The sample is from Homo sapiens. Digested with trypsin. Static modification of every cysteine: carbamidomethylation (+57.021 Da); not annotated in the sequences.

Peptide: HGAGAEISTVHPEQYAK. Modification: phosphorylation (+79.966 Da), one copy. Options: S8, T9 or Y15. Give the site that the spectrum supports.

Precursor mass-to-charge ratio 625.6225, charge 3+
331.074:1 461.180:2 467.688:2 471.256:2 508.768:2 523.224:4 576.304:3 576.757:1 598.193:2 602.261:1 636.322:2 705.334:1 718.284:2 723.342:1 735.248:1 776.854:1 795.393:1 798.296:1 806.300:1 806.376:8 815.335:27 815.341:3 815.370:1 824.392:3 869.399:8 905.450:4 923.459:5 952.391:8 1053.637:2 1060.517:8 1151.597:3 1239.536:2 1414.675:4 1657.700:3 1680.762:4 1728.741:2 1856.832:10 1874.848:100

Ion evidence (y6 at 815.335, y7 at 952.391 and b11 at 1060.517) fits Y15, not T9. y6 at 815.335, y7 at 952.391 and b11 at 1060.517: consistent with Y15, not with S8. Site = Y15; peptide = HGAGAEISTVHPEQY(ph)AK.

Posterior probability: 99%
Marked peaks: 461.18 y3, 718.28 y5, 815.34 y6, 952.39 y7, 576.76 y9^2, 1239.54 y10, 776.85 y13^2, 1680.76 y15, 869.40 y16^2, 523.22 b6, 723.34 b8, 824.39 b9, 923.46 b10, 1060.52 b11, 1414.68 b14, 1657.70 b15, 1728.74 b16, 467.69 y7-H2O^2, 705.33 b8-H2O, 806.38 b9-H2O, 905.45 b10-H2O, 1874.85 prec, 598.19 int. PEQY(ph)